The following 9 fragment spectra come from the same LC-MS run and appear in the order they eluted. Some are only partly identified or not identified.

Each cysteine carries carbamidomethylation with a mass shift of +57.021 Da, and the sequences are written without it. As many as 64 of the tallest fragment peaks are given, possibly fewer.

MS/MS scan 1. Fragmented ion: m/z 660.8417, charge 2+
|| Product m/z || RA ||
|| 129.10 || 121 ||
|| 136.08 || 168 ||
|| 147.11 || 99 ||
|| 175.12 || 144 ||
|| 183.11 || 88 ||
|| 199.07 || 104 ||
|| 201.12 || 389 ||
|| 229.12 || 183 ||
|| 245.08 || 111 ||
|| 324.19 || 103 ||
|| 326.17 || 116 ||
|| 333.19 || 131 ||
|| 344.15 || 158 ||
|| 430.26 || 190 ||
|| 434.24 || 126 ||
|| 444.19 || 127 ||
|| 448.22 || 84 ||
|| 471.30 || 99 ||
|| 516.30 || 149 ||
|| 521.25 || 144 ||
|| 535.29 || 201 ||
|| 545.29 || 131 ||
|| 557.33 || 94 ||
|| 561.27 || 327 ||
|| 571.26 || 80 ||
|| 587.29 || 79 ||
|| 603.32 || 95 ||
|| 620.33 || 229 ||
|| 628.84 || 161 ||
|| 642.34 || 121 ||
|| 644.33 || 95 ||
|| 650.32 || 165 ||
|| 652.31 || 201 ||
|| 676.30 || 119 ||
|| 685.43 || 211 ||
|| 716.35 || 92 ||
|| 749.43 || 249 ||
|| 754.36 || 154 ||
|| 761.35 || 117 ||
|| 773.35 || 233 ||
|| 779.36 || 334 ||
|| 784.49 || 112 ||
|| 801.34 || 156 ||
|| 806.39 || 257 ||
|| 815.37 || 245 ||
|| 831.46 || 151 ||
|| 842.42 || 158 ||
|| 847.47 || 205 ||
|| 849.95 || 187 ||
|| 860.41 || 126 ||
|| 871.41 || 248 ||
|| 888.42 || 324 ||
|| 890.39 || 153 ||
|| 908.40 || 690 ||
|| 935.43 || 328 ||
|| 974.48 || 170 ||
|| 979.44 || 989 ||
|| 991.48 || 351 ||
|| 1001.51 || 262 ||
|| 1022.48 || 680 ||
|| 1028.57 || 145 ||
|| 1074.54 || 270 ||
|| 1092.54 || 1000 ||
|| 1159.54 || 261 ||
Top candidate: DLDEVKDVM[+15.9949]LK
Estimated confidence: 0.90
PTMs: oxidation on M9 | Molecular formula: C56H97N13O21S | Theoretical neutral mass: 1319.6643 Da | Mass error: +3.5 ppm | Taxon: Toxoplasma gondii | Measured neutral mass: 1319.669 Da
Marked peaks: y1-H2O (129.10); y1 (147.11); a2 (201.12); b2 (229.12); b3 (344.15); y5-CH4SO (557.33); y10++ (603.32); precursor-CH4SO++ (628.84); precursor-NH3++ (652.31); y6-CH4SO (685.43); y6 (749.43); y7-CH4SO (784.49); b7 (815.37); y7-NH3 (831.46); y9-CH4SO (1028.57); y9-H2O (1074.54)

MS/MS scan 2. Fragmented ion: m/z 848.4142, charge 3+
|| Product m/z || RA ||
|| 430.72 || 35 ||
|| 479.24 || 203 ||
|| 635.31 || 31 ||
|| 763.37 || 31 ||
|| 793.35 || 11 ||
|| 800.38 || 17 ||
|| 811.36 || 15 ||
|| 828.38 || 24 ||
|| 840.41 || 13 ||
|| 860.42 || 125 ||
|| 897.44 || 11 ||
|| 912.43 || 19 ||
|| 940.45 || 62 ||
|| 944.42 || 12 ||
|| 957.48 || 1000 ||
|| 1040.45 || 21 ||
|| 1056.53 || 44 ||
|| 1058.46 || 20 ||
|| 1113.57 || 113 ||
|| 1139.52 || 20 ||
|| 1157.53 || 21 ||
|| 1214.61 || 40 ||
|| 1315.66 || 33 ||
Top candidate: GNIDEEGITEVATTGVPPQTQSSGR
Estimated confidence: 0.90
PTMs: none | Molecular formula: C104H171N31O43 | Theoretical neutral mass: 2542.2147 Da | Mass error: +2.4 ppm | Measured neutral mass: 2542.221 Da
Marked peaks: y8++ (430.72); y9++ (479.24); y6 (635.31); y7 (763.37); a8 (800.38); b8 (828.38); y8 (860.42); y9-NH3 (940.45); y9 (957.48); b10-H2O (1040.45); b10 (1058.46); y11 (1113.57); b11-H2O (1139.52); b11 (1157.53); y12 (1214.61); y13 (1315.66)

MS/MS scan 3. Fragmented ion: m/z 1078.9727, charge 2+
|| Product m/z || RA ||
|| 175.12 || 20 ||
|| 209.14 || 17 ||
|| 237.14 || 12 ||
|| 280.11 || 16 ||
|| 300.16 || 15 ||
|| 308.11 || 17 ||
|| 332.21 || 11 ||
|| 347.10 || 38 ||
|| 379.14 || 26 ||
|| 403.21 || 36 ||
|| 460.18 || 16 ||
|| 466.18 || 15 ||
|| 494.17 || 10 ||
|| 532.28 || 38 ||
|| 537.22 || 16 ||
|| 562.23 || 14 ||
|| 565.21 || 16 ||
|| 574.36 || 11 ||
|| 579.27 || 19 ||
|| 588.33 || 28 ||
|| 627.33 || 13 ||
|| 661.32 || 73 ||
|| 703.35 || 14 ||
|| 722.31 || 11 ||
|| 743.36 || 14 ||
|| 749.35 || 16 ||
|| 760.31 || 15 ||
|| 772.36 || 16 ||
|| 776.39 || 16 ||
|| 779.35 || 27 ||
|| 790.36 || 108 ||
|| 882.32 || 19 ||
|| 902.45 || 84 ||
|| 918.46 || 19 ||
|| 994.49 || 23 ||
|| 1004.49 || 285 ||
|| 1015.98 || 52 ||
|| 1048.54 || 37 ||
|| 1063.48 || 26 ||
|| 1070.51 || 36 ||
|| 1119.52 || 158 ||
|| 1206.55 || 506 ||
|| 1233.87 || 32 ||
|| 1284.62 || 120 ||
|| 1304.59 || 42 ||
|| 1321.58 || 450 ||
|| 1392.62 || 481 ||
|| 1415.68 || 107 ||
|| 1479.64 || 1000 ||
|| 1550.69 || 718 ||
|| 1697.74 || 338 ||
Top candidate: IGECFASADSDTIEEELDR
Estimated confidence: 0.50
Not ruled out: LGECFASADSDTIEEELDR [0.50]
Measured neutral mass: 2155.931 Da
Marked peaks for the first candidate: y1 (175.12); int. CF-CO (280.11); b3 (300.16); int. CF (308.11); int. GEC (347.10); int. CFA (379.14); b4 (460.18); int. CFAS (466.18); int. GECF (494.17); y4 (532.28); y5 (661.32); y6-H2O (772.36); y6 (790.36); y8 (1004.49); y9 (1119.52); y10 (1206.55); y11 (1321.58); y12 (1392.62); y13 (1479.64); y14 (1550.69); y15 (1697.74)

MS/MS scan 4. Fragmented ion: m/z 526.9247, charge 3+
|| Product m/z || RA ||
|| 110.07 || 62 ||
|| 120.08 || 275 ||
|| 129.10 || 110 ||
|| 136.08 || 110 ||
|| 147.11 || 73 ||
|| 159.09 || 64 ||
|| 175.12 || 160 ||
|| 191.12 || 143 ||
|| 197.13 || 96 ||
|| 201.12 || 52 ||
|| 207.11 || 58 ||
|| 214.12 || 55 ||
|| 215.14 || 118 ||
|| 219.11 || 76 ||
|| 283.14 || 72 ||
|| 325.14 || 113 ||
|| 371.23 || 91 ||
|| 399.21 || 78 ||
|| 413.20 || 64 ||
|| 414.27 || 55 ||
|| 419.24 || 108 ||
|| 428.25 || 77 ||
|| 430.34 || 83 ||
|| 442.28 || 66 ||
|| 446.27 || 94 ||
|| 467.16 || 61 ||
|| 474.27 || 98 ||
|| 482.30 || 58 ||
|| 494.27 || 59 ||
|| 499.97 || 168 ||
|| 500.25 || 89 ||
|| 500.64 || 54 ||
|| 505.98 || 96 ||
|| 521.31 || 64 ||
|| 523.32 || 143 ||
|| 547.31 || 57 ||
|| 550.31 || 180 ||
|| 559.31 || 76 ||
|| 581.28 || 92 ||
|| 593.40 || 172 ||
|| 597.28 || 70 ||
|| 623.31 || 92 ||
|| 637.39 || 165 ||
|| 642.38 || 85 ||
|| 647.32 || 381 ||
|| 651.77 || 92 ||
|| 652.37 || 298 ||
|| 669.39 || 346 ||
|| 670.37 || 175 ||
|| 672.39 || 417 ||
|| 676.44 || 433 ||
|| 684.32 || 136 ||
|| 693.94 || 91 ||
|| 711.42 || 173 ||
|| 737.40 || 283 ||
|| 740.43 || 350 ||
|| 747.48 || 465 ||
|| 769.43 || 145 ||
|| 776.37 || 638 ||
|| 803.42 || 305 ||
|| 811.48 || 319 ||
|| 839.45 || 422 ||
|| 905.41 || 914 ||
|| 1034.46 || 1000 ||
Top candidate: AFAAALEEEFTSHR
Estimated confidence: 0.99
PTMs: none | Molecular formula: C70H103N19O23 | Theoretical neutral mass: 1577.7474 Da | Mass error: +3.1 ppm | Taxon: Toxoplasma gondii | Measured neutral mass: 1577.752 Da
Marked peaks: imm(H) (110.07); imm(F) (120.08); y1 (175.12); a2 (191.12); int. AAA (214.12); b2 (219.11); y3 (399.21); y5 (647.32); y6 (776.37); y7 (905.41); y8 (1034.46)

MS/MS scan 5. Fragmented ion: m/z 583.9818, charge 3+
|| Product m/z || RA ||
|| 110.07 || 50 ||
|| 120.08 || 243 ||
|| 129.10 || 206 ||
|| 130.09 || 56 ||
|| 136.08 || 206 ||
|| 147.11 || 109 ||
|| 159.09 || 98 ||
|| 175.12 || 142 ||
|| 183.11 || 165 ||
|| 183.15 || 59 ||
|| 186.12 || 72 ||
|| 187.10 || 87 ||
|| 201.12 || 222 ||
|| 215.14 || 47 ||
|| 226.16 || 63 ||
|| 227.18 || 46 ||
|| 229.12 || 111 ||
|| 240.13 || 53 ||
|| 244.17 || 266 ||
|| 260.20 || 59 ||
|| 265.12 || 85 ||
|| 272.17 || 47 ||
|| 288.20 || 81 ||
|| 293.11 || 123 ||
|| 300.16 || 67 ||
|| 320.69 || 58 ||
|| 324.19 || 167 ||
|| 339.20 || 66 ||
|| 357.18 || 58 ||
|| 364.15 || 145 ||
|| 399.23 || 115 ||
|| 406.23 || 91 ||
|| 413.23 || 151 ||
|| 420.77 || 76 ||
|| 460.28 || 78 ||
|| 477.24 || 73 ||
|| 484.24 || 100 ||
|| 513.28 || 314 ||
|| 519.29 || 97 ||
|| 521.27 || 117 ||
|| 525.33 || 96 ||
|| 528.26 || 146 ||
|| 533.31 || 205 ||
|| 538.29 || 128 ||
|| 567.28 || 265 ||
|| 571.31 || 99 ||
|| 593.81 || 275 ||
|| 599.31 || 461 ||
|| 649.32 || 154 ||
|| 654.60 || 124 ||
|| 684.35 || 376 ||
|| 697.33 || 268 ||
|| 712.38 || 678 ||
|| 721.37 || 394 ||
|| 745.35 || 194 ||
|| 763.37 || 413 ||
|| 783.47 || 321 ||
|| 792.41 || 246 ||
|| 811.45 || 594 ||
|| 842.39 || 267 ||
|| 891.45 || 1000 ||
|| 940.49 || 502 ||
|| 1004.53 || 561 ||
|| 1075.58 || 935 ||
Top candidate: RGQAWIVFASVESATK
Estimated confidence: 0.99
PTMs: none | Molecular formula: C79H124N22O23 | Theoretical neutral mass: 1748.9210 Da | Mass error: +1.5 ppm | Taxon: Toxoplasma gondii | Measured neutral mass: 1748.924 Da
Marked peaks: imm(F) (120.08); y1-H2O (129.10); y1-NH3 (130.09); y1 (147.11); imm(W) (159.09); b5++ (300.16); y4 (406.23); b4 (413.23); a5 (571.31); b5 (599.31); b6 (712.38); y7 (721.37); a7 (783.47); y8 (792.41); b7 (811.45)
Looks chimeric with: EVGVYEALKDDSWLK (3+, m/z 584.64): b2 (229.12); y2 (260.20); y4 (533.31); y6 (763.37); y7 (891.45); y9 (1075.58)

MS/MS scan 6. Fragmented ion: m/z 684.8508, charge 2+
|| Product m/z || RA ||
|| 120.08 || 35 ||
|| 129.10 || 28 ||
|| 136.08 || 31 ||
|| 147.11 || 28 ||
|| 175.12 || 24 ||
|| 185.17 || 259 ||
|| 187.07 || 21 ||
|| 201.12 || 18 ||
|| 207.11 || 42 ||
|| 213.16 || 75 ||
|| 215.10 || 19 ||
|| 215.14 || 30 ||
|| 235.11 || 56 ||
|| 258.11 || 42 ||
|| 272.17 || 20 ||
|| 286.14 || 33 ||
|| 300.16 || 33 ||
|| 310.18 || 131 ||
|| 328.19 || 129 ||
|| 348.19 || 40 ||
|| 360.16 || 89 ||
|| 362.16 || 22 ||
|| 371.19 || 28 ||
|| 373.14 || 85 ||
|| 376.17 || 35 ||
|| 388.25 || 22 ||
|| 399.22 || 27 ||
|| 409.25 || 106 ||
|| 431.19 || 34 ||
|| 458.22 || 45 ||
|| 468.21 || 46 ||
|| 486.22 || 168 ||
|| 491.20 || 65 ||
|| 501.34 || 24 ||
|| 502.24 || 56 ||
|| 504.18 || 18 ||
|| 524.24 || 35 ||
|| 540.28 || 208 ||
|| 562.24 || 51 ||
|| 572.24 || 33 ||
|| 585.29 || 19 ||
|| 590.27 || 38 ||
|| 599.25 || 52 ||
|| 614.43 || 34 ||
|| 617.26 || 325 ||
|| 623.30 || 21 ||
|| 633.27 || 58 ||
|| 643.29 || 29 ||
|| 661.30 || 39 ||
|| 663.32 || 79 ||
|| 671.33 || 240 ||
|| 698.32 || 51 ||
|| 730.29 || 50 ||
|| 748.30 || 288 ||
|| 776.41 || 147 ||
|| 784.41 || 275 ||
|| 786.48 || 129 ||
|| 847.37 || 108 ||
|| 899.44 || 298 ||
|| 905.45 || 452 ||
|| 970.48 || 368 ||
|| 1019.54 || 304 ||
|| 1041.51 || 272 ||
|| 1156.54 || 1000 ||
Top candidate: LVDAADLMMVYK
Estimated confidence: 0.99
PTMs: none | Molecular formula: C61H101N13O18S2 | Theoretical neutral mass: 1367.6829 Da | Mass error: +3.0 ppm | Taxon: Toxoplasma gondii | Measured neutral mass: 1367.687 Da
Marked peaks: y1-H2O (129.10); imm(Y) (136.08); y1 (147.11); a2 (185.17); int. DA (187.07); b2 (213.16); int. VD (215.10); int. DAA (258.11); int. VDA (286.14); int. ADL (300.16); y2 (310.18); b3 (328.19); int. DLM (360.16); int. MMV (362.16); int. AADL (371.19); int. DAAD (373.14); int. LMM (376.17); b4 (399.22); y3 (409.25); int. ADLM (431.19); y4 (540.28); b6 (585.29); y5 (671.33); y6 (784.41); y7 (899.44); y8 (970.48); y9 (1041.51); y10 (1156.54)
Looks chimeric with: SFLIEIQCISR (2+, m/z 683.37): y1 (175.12); b2 (235.11); b3 (348.19); y5 (663.32); y6 (776.41); y7 (905.45)

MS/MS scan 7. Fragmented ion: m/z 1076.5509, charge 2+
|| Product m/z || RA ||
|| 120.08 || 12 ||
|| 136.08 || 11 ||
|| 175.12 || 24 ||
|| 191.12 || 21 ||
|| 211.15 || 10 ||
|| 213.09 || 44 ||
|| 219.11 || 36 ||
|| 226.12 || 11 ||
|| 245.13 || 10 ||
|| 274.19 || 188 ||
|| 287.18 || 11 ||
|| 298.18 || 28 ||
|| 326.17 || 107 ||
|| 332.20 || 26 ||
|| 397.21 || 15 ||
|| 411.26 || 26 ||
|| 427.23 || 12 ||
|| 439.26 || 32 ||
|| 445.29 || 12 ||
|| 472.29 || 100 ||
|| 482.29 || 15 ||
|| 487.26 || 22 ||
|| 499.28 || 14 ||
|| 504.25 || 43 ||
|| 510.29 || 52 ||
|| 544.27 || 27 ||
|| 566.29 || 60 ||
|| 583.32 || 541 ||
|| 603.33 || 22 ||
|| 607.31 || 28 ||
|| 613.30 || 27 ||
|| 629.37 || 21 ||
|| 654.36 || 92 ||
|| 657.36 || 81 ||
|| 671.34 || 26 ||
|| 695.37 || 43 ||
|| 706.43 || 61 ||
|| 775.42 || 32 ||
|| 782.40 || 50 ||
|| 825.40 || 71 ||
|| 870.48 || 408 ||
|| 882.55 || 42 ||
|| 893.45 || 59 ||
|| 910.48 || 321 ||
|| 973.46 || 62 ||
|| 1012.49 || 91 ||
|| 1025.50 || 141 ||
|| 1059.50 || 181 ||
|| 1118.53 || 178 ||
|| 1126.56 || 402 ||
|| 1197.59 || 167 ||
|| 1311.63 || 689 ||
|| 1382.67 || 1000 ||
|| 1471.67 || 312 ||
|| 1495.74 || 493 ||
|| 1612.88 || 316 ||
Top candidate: AFLPDILANATDQQAPPDVR
Estimated confidence: 0.90
PTMs: none | Molecular formula: C95H150N26O31 | Theoretical neutral mass: 2151.0960 Da | Mass error: -4.1 ppm | Taxon: Toxoplasma gondii | Measured neutral mass: 2151.087 Da
Marked peaks: imm(F) (120.08); y1 (175.12); a2 (191.12); int. LP (211.15); int. PD (213.09); b2 (219.11); y2 (274.19); int. LPD (326.17); b3 (332.20); int. LPDI (439.26); int. PDILA (510.29); b5 (544.27); y5-NH3 (566.29); y5 (583.32); a6 (629.37); y6 (654.36); b6 (657.36); y8-NH3 (893.45); y8 (910.48); y9 (1025.50); y10 (1126.56); y11 (1197.59); y12 (1311.63); y13 (1382.67); y14 (1495.74)

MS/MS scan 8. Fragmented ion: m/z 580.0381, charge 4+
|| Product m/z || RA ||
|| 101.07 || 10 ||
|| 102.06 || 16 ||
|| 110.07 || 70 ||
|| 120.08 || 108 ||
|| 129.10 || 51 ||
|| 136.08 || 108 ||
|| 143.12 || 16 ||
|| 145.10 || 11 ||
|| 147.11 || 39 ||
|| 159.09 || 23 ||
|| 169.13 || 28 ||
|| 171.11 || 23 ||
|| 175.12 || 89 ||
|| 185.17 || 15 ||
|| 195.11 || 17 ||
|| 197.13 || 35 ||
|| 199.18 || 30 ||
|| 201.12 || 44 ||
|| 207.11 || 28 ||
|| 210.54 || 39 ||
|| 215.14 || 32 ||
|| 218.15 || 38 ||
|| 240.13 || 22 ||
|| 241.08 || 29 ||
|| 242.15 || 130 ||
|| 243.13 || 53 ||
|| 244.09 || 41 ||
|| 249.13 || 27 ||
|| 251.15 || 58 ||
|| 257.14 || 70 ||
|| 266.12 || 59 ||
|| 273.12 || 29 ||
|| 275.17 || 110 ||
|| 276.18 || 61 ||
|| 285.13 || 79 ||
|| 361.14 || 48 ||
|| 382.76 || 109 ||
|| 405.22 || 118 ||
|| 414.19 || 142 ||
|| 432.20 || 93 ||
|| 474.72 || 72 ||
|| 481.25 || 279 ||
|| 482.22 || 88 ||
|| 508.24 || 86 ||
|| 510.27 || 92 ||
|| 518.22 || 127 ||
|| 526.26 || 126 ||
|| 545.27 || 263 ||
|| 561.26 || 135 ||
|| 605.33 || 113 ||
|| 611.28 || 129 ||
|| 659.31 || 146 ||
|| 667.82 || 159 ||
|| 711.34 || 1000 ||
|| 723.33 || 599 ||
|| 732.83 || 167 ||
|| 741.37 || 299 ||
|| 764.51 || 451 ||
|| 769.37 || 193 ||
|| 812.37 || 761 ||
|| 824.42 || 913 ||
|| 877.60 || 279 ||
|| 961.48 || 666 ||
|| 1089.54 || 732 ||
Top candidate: IQLEQEIENMGAHLNAYTSR
Estimated confidence: 0.90
PTMs: none | Molecular formula: C98H157N29O34S | Theoretical neutral mass: 2316.1168 Da | Mass error: +2.8 ppm | Measured neutral mass: 2316.123 Da
Marked peaks: imm(Q) (101.07); imm(E) (102.06); imm(H) (110.07); imm(Y) (136.08); y1 (175.12); int. LE-CO (215.14); b2 (242.15); int. LE (243.13); int. EN (244.09); int. HL (251.15); int. GAH (266.12); y8++ (481.25); y4 (526.26); y10++ (545.27); y12-NH3++ (659.31); y12++ (667.82); y6 (711.34); y13-H2O++ (723.33); b6 (741.37); y7 (824.42); y8 (961.48); y10 (1089.54)

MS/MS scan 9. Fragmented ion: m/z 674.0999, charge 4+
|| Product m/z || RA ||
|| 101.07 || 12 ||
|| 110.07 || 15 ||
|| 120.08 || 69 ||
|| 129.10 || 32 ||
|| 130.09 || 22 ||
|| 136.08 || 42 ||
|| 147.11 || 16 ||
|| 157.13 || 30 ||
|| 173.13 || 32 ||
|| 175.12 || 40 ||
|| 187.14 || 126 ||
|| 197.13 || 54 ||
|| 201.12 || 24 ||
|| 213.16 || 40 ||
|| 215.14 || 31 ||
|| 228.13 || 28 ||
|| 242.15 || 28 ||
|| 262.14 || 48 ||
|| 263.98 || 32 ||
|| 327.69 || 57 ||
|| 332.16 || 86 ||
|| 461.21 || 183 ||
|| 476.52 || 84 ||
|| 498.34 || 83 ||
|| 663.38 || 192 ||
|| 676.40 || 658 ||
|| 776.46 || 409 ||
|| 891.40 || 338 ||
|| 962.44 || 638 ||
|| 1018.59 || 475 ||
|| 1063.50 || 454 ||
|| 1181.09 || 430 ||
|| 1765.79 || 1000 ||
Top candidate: TLPVFNLTVALQEGFTAADDAEKDK
Estimated confidence: 0.90
PTMs: none | Molecular formula: C120H189N29O41 | Theoretical neutral mass: 2692.3596 Da | Mass error: +4.0 ppm | Taxon: Toxoplasma gondii | Measured neutral mass: 2692.370 Da
Marked peaks: imm(Q) (101.07); imm(F) (120.08); y1-H2O (129.10); y1-NH3 (130.09); y1 (147.11); a2 (187.14); b2-H2O (197.13); b2 (215.14); y2 (262.14); y8 (891.40); y9 (962.44)

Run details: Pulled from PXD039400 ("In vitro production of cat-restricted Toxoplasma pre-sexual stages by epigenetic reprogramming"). The study's record names Homo sapiens and Toxoplasma gondii RH. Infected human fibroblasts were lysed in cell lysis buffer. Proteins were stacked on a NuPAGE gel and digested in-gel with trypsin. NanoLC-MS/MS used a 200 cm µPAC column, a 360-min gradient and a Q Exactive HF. Sample conditions: strain: RH AP2XII-1 mAID / AP2XI-2 mAID; material: infected human foreskin fibroblast cells; genotype: AP2XII-1 and AP2XI-2 conditional double knockdown (auxin-inducible degron); treatment: indole-3-acetic acid (AP2 depletion); time: 48 h; medium: DMEM with 10% fetal bovine serum. Cleavage enzyme: trypsin. The data come from Q Exactive HF.